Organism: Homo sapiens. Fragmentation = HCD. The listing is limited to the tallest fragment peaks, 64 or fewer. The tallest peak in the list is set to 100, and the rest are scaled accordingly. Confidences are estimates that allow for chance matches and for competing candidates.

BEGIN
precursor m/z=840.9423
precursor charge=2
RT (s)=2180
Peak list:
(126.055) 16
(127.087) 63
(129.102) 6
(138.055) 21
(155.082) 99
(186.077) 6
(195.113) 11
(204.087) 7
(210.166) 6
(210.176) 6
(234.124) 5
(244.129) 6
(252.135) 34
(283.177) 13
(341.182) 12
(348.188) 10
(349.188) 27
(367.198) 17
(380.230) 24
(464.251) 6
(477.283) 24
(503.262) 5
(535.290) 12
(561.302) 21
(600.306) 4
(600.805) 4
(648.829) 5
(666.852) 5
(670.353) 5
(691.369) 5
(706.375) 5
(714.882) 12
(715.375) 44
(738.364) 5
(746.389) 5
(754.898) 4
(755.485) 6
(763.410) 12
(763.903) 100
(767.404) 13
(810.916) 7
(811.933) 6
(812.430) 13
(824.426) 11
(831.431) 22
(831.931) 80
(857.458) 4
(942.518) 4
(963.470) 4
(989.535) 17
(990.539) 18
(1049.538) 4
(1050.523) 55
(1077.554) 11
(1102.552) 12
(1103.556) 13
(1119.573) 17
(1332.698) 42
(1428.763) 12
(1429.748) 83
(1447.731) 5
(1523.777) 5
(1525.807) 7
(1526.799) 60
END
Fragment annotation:
a2 127.087
y1-H2O 129.102
b2 155.082
internal PP 195.113
b3-H2O 234.124
b3 252.135
internal PGK 283.177
y4 348.188
b4 349.188
internal PPGK 380.230
internal PPPGK 477.283
b6 503.262
y14^2 666.852
y7 670.353
y15-H2O^2 706.375
y15^2 715.375
y16-H2O^2 754.898
y16^2 763.903
y8 767.404
y17^2 812.430
y9 824.426
precursor-H2O^2 831.931
b9 857.458
y11 1050.523
y14 1332.698
y15 1429.748
b16 1447.731
y16 1526.799
Peptide call: GPPPPGKPQ(+0.98)GPPPQGGSK
P(correct): 99%
PTMs: deamidation on Q9
Elemental formula: C75H117N21O23
Calculated monoisotopic mass: 1679.8631 Da
Precursor error: +4.1 ppm
Explained intensity: 71%
Cleavages seen: 11 of 17
Protein match: Basic salivary proline-rich protein 2 (PRB2, P02812)